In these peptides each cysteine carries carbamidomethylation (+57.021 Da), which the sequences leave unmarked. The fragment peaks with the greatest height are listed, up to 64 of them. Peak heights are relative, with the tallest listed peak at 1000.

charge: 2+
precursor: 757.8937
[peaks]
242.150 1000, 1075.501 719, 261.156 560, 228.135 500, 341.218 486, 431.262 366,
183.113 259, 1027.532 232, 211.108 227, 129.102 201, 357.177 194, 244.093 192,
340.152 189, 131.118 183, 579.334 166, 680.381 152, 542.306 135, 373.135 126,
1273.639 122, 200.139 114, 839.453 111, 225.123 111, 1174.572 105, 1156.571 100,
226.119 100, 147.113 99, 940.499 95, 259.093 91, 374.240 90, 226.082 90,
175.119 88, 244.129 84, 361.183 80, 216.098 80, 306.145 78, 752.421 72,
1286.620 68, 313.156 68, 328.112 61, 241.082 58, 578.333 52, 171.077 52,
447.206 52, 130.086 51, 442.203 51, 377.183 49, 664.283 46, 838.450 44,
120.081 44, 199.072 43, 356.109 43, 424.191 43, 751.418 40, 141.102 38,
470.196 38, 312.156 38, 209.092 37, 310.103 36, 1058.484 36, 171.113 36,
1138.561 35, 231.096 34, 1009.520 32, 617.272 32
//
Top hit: LQVVPTNVSSEGER 0.99
PTMs: none
Elemental formula: C63H107N19O24
Error: -0.5 ppm
Protein: SFRICE_000879 (SFRICE_000879, A0A2H1VUX8)
Location: 328-341
Protein's organism: Spodoptera frugiperda
Precursor neutral mass: 1513.773 Da
Stretches of unproven order: L1-Q2, P5-V8, S9-E11, G12-E13
Peak identities: y1 at 175.119, b2-NH3 at 225.123, b2 at 242.150, b3 at 341.218, y3 at 361.183, y6 at 664.283, y10-NH3 at 1058.484, y10 at 1075.501, y11 at 1174.572, y12 at 1273.639

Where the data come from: Species in the dataset: Spodoptera frugiperda and Trichoplusia ni. Conditions of this sample: strain: Sf21; material: cells; extract: tryptic peptides, high pH reversed-phase prefractionated; method: MaxQuant Andromeda peak list, HCD FTMS. Proteins were subjected to digestion with trypsin. Note that fragments of known charge are reported as if singly charged.